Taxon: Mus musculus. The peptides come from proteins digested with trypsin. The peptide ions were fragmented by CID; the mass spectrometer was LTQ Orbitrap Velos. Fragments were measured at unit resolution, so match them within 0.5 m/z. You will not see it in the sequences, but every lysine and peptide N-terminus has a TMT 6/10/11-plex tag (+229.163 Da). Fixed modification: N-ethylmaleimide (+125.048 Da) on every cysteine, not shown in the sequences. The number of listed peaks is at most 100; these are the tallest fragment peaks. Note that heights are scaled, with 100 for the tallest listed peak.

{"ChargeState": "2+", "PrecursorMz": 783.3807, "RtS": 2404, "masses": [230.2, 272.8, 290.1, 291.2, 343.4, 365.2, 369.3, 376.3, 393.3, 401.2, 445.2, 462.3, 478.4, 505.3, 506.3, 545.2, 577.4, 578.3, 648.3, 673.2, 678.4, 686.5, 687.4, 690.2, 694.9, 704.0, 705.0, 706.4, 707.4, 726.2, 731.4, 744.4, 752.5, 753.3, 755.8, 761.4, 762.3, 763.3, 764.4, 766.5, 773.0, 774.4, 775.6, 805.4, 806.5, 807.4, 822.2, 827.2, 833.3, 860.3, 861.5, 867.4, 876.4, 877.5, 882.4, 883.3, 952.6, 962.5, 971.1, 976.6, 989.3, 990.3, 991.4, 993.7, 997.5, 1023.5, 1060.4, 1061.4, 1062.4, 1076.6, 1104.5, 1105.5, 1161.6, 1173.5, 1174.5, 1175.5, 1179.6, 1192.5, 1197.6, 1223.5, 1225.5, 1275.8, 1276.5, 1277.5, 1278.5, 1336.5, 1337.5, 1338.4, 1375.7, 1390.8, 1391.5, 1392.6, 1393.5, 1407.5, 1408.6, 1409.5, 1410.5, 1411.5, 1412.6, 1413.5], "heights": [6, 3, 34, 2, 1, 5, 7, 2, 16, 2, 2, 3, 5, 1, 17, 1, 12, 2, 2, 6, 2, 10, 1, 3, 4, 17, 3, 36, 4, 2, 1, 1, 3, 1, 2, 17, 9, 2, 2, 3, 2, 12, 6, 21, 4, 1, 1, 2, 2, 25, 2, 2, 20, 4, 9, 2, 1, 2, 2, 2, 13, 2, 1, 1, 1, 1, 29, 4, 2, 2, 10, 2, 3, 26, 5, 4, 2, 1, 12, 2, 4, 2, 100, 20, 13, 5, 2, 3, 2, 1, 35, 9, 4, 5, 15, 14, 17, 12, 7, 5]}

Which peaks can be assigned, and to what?
mz,ion
290.1,y2
462.3,y4
690.2,y5
761.4,y6
860.3,y7
989.3,y8
1060.4,y9
1173.5,y10
393.3,b1
506.3,b2
577.4,b3
706.4,b4
805.4,b5
876.4,b6
1104.5,b7
1161.6,b8
1276.5,b9
1391.5,b10
673.2,y5-NH3
365.2,a1
478.4,a2
774.4,precursor-H2O++
578.3,b3 iso1
707.4,b4 iso1
762.3,y6 iso1
806.5,b5 iso1
877.5,b6 iso1
990.3,y8 iso1
1061.4,y9 iso1
1105.5,b7 iso1
1174.5,y10 iso1
1277.5,b9 iso1
1392.6,b10 iso1

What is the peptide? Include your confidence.
YLAEVACGDDR - very strong, 99%

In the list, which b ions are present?
b1, b2, b3, b4, b5, b6, b7, b8, b9 and b10.

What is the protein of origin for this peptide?
14-3-3 protein theta (Ywhaq, P68254), residues 128 to 138.

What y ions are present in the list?
y2, y4, y5, y6, y7, y8, y9 and y10.